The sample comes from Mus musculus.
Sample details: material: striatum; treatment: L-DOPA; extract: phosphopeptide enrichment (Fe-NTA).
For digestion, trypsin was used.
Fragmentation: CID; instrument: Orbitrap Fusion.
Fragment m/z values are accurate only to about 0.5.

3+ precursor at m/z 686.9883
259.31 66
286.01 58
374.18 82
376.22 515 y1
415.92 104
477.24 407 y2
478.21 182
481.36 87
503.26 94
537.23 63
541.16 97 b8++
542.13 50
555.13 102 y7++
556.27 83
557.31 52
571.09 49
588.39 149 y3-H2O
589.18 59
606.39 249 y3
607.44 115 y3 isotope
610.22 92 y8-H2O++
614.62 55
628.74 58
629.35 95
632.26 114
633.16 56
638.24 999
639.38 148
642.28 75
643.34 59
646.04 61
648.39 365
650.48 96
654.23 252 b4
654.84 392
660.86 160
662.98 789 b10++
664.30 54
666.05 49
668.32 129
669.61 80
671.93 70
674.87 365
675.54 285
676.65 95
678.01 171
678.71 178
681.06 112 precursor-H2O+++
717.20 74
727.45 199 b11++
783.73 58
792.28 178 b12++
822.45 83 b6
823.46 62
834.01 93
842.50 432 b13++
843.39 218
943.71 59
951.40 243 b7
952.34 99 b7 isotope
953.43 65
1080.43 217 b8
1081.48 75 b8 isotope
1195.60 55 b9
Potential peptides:
* [TMT6plex]-VTGS[Phospho]PAEEDEEETK[TMT6plex] (prob. 0.75)
* [TMT6plex]-VT[Phospho]GSPAEEDEEETK[TMT6plex] (prob. 0.20)
Source protein: Coilin (Coil, Q5SU73)
Position in protein: 168-181
Protein's organism: Mus musculus